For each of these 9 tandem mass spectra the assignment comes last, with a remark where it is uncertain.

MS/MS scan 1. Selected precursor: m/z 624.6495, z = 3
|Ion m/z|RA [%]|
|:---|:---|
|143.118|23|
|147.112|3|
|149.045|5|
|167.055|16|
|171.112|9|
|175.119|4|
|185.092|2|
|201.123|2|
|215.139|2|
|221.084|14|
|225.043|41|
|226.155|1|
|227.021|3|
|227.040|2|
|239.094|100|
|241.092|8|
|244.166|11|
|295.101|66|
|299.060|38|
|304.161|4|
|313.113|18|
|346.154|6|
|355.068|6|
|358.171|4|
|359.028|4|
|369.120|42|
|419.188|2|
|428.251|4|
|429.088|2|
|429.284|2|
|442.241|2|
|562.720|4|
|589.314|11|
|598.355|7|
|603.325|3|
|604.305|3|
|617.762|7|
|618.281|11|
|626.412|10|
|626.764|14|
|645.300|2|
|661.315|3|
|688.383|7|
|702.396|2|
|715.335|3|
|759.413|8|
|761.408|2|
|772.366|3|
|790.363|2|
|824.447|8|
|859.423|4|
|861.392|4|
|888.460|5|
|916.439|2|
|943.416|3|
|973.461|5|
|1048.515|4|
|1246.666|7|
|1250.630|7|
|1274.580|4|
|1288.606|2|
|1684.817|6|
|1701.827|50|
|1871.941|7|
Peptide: AVGDK[Methyl]LPEC[Carbamidomethyl]EAVC[Carbamidomethyl]GKPK
Certainty: medium, 70%
Lower-ranked matches: AVGD[Methyl]KLPEC[Carbamidomethyl]EAVC[Carbamidomethyl]GKPK [very low, 15%]; something else [very low, 15%]
Same sequence; the site is what is uncertain.
Peak labels for the first candidate:
143.118,a_2
147.112,y_1
171.112,b_2
226.155,y_2-18
244.166,y_2
346.154,int(C[Carbamidomethyl]GK)
428.251,int(GDK[Methyl]L)
429.284,y_4
589.314,y_5
598.355,b_6
688.383,y_6
759.413,y_7
824.447,b_8
888.460,y_8
1274.580,y_11
1684.817,y_15-17
1701.827,y_15
1871.941,p

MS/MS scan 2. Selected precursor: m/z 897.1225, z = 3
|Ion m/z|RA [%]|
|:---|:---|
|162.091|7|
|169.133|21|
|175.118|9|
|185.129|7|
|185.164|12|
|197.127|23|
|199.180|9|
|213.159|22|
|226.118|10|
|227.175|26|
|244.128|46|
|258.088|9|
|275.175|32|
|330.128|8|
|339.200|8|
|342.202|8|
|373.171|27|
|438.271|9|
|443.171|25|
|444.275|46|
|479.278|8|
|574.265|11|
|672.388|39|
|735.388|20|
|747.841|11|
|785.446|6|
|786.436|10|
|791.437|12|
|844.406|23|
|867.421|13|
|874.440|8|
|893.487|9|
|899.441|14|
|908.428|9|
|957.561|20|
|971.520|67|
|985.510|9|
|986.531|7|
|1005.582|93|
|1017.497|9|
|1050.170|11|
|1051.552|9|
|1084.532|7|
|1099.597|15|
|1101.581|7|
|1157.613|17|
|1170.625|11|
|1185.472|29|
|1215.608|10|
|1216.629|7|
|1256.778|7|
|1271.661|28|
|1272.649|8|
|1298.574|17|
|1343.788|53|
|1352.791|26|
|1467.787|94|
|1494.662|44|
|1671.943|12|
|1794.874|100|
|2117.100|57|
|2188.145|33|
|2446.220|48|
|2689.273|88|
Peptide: SK[Formyl]EEAFDAIC[Carbamidomethyl]QLVAGKEPANVGVTK
Certainty: low, 40%
Lower-ranked matches: something else [low, 60%]
Peak labels:
226.118,b_2-18
244.128,b_2
373.171,b_3
785.446,y_8
985.510,y_19^2+
1099.597,y_11
1170.625,y_12
2117.100,y_20
2188.145,y_21
2446.220,y_23

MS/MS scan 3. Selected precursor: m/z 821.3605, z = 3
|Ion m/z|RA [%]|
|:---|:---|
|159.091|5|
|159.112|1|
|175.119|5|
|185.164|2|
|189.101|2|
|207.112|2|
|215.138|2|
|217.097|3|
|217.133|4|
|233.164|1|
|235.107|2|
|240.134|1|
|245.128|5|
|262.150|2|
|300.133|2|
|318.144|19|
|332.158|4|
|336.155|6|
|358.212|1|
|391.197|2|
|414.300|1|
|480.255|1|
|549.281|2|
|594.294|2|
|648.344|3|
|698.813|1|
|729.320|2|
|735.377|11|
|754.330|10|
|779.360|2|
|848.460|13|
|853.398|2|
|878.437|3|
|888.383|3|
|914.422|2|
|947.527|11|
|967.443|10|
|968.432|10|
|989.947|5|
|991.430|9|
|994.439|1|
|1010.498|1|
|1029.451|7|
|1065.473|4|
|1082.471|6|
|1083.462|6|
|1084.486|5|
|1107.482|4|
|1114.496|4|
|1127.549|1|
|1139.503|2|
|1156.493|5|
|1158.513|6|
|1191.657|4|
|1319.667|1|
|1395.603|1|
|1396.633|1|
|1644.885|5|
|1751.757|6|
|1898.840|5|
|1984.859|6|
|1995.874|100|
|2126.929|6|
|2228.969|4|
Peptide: FSTMPFLYC[Carbamidomethyl]NPGDVC[Propionamide]YYASR
Certainty: very low, 35%
Lower-ranked matches: something else [medium, 65%]
Peak labels:
175.119,y_1
207.112,a_2
217.097,b_2-18
235.107,b_2
245.128,y_2-17
262.150,y_2
318.144,b_3-18
336.155,b_3
358.212,int(PFL)
914.422,y_7-18
1029.451,y_8-18
1114.496,y_18^2+
1751.757,y_14
1898.840,y_15
1995.874,y_16
2126.929,y_17

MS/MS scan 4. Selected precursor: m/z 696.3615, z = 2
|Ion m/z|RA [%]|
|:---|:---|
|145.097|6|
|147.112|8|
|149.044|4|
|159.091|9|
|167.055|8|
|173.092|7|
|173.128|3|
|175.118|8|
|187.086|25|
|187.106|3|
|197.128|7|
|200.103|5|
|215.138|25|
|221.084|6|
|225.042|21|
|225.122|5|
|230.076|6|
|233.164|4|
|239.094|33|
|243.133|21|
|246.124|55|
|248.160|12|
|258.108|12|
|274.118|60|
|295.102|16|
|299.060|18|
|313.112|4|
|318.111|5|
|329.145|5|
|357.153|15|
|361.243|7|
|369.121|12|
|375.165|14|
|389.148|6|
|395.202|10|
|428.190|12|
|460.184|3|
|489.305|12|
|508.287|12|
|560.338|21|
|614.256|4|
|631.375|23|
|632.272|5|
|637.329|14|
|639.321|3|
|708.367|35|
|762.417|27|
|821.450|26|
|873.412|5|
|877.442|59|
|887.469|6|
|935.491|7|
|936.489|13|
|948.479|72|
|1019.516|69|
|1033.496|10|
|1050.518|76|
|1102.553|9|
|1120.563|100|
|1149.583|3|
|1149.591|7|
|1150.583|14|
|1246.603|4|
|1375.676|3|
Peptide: ELVN[Deamidated]NLAEIYGR
Certainty: medium, 65%
Lower-ranked matches: ELVNN[Deamidated]LAEIYGR [very low, 30%]
Same sequence; the site is what is uncertain.
Peak labels for the first candidate:
175.118,y_1
215.138,a_2
225.122,b_2-18
243.133,b_2
329.145,int(VN[Deamidated]N)
395.202,y_3
508.287,y_4
637.329,y_5
708.367,y_6
821.450,y_7
935.491,y_8
1033.496,y_9-17
1050.518,y_9
1149.591,y_10

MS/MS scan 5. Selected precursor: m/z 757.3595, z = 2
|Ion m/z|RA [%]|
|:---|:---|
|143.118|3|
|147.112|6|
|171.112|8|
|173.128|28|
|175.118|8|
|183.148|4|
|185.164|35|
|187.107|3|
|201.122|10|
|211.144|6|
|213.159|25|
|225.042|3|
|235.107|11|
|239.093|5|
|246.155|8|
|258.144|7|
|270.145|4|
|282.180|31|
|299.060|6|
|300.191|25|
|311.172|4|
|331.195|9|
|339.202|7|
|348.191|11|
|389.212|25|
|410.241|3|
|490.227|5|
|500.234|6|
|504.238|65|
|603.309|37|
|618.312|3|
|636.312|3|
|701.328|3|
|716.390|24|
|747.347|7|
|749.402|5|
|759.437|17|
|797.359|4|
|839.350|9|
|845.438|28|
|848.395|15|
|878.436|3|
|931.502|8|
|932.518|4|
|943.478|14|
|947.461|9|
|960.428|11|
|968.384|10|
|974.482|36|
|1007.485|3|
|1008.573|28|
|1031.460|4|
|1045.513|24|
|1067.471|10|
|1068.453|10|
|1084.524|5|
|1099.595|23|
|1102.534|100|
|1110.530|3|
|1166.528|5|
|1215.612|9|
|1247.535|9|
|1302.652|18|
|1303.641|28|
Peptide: YALVVEYAN[Deamidated]EDAR
Certainty: medium, 70%
Lower-ranked matches: something else [very low, 30%]
Peak labels:
175.118,y_1
235.107,b_2
246.155,y_2
348.191,b_3
490.227,y_4
839.350,y_7
968.384,y_8
1166.528,y_10

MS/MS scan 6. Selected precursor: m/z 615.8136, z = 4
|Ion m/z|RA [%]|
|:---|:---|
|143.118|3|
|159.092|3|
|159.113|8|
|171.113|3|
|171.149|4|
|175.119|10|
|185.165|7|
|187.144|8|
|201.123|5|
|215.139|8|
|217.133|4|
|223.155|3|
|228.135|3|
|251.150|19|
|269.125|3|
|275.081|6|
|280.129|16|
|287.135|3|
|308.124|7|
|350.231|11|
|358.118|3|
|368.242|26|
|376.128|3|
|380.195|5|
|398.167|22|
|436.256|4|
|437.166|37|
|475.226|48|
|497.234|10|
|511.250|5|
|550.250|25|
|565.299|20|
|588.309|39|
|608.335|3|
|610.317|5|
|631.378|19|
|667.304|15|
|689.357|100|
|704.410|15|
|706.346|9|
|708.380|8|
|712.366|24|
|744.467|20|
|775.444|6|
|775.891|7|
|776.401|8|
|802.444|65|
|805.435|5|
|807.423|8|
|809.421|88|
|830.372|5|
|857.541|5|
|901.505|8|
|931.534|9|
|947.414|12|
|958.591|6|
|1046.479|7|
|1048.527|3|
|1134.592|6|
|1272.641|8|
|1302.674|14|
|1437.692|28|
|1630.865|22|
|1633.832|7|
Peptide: LHEATDYPWRPALTPFEFQK[Methyl]
Certainty: low, 40%
Lower-ranked matches: something else [low, 60%]
Peak labels:
143.118,y_1-18
159.092,W immonium
223.155,a_2
251.150,b_2
380.195,b_3
436.256,y_3
565.299,y_4
608.335,int(PWRPA)
667.304,b_6
712.366,y_5
775.891,b_13^2+
807.423,y_13-17^2+
809.421,y_6
830.372,b_7
1437.692,b_12
1630.865,y_13

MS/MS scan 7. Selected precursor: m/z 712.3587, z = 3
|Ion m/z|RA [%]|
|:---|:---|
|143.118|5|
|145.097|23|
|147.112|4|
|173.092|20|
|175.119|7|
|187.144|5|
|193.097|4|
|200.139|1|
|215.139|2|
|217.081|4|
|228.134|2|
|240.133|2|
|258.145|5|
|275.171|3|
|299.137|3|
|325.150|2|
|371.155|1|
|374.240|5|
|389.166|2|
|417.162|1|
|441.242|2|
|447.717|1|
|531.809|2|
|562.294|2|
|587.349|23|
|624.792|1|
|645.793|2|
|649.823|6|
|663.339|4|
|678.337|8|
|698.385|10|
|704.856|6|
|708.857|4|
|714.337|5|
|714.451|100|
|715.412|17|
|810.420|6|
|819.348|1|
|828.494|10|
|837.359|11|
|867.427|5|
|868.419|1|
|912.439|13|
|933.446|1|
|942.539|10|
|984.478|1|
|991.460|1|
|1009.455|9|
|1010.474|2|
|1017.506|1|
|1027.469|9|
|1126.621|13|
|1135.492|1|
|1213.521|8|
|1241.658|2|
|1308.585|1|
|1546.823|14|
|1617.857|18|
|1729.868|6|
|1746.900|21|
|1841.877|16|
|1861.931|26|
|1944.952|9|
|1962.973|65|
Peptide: TATDEAYKDPSNLQGK[Acetyl]VQK
Certainty: medium, 70%
Lower-ranked matches: TATDEAYK[Acetyl]DPSNLQGKVQK [very low, 15%]; something else [very low, 15%]
Same sequence; the site is what is uncertain.
Peak labels for the first candidate:
143.118,K(ac) immonium
145.097,a_2
147.112,y_1
173.092,b_2
258.145,y_2-17
275.171,y_2
299.137,int(PSN)
371.155,b_4-18
374.240,y_3
389.166,b_4
417.162,int(ATDE)
1017.506,y_18^2+
1546.823,y_13
1617.857,y_14
1729.868,y_15-17
1746.900,y_15
1861.931,y_16
1944.952,y_17-18
1962.973,y_17

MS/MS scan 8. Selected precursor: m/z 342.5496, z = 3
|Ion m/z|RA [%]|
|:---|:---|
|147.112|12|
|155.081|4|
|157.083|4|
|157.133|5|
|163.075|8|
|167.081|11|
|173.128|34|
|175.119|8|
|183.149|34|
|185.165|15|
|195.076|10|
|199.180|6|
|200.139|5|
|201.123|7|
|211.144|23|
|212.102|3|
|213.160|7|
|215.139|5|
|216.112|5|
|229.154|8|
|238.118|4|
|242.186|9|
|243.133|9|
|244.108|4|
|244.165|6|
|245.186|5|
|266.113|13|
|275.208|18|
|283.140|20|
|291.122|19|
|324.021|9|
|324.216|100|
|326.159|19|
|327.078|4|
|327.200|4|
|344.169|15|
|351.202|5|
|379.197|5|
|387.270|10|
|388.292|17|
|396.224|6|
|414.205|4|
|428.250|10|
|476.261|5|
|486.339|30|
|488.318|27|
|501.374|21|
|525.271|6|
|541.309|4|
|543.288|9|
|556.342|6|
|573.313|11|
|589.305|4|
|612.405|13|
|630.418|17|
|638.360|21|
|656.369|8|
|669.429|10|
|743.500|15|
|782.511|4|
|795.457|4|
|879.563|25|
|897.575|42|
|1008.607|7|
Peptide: [Delta:H(2)C(2)]-QGALELIKK
Certainty: fairly high, 85%
Lower-ranked matches: something else [very low, 15%]
Peak labels:
147.112,y_1
155.081,b_1
195.076,b_2-17
212.102,b_2
266.113,b_3-17
275.208,y_2
283.140,b_3
379.197,b_4-17
388.292,y_3
396.224,b_4
501.374,y_4
525.271,b_5
612.405,y_5-18
630.418,y_5
743.500,y_6

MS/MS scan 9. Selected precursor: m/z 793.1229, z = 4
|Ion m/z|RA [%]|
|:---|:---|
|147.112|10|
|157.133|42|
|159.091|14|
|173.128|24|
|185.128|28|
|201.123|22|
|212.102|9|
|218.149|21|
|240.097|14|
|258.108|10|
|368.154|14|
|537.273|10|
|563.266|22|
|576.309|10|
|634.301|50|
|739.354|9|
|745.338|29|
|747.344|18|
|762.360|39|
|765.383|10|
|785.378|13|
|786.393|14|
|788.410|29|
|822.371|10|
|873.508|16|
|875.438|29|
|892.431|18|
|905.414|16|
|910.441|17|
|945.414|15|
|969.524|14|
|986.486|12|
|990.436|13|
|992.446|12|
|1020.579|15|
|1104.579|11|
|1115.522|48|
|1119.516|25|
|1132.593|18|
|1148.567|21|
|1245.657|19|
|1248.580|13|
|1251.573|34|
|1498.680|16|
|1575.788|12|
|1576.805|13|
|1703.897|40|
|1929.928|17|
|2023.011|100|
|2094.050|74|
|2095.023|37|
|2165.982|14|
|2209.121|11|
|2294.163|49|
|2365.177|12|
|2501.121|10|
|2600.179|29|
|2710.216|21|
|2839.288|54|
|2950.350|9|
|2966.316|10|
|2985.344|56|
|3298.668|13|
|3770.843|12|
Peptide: ALEQQVEEMKTQLEELEDELQATEDAK, carrying a sodium ion in place of a proton (+21.982 Da) at an undetermined site
Certainty: fairly high, 90%
Peak labels:
147.112,y_1
157.133,a_2
185.128,b_2
201.123,y_2-17
218.149,y_2
563.266,y_5
634.301,y_6
745.338,y_7-17
762.360,y_7
875.438,y_8
986.486,y_9-18
992.446,y_17^2+
1119.516,y_10
2165.982,b_18
2501.121,y_21
2600.179,y_22
2710.216,y_23-18
2839.288,y_24-17
2985.344,y_25

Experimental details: The biological source of the sample is Homo sapiens. Peptides were produced with trypsin as the protease. Acquired on Q Exactive.